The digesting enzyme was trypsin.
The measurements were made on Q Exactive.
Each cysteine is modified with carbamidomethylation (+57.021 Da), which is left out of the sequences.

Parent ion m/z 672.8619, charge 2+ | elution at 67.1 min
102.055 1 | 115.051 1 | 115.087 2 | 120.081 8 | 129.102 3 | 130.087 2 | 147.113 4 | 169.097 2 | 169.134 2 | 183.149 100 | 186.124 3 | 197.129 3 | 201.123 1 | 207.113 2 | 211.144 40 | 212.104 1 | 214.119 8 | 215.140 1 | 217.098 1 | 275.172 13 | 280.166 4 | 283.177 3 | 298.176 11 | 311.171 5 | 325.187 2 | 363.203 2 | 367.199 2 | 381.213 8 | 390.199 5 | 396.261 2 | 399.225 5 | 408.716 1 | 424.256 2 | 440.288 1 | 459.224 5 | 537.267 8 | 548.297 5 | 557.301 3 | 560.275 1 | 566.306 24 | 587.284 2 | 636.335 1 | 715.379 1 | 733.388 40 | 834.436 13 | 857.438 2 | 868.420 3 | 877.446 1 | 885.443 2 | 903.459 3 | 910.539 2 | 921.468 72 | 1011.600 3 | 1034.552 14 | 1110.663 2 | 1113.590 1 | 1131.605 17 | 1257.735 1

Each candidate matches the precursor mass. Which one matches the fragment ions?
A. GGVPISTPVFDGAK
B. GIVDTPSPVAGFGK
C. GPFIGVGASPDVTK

The answer is A.

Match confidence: secure, 99%
Interpreted peaks: b2 115.051, imm(F) 120.081, y1-H2O 129.102, y1-NH3 130.087, y1 147.113, internal VP-CO 169.134, internal PI-CO 183.149, a3 186.124, internal VP 197.129, y2-NH3 201.123, internal PI 211.144, b3 214.119, y3 275.172, internal PIS-H2O 280.166, a4 283.177, internal PIS 298.176, b4 311.171, y7^2 367.199, y4 390.199, a5 396.261, internal PIST 399.225, y8-H2O^2 408.716, b5 424.256, internal PVFD 459.224, y5 537.267, y11-H2O^2 557.301, y11^2 566.306, internal PVFDGA 587.284, y6 636.335, y7-H2O 715.379, y7 733.388, y8 834.436, y9-H2O 903.459, y9 921.468, y10 1034.552, y11-H2O 1113.590, y11 1131.605
Likely co-fragmented peptide: FSEAANAAFVTSAVGRPPVK, charge 3, m/z 673.69; its peaks: y4 440.288, y10 1011.600, y11 1110.663, y12 1257.735